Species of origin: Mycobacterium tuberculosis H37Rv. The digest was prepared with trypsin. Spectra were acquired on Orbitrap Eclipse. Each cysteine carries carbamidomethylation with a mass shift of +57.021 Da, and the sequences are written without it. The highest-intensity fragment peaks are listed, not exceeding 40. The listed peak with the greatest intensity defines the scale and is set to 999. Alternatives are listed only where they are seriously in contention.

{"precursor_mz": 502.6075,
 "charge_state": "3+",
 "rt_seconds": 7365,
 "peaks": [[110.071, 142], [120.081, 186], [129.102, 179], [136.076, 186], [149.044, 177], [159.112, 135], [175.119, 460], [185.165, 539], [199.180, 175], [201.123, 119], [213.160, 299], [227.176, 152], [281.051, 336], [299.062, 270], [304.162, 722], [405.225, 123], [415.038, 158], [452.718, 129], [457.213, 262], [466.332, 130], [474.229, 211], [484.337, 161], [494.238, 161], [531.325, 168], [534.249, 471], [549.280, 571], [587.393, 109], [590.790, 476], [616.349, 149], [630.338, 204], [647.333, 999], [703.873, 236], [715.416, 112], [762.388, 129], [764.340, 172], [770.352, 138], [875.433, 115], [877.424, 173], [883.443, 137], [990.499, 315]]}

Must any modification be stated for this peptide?
None to report.

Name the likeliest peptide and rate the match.
VLLLYGSANRDER
P(correct): 99%

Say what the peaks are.
647.333 y11^2+ | 304.162 y2 | 185.165 a2 | 590.790 y10^2+ | 534.249 y9^2+ | 175.119 y1 | 213.160 b2 | 457.213 int(ANRD) | 703.873 y12^2+ | 136.076 Imm-Y | 199.180 int(LL-CO) | 227.176 int(LL) | 452.718 y8^2+

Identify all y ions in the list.
y1, y2, y8, y9, y10, y11 and y12.

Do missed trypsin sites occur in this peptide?
The peptide has 1, after R10.

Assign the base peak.
m/z 647.333: y11^2+, the last 11 residues (LLYGSANRDER), charge 2+.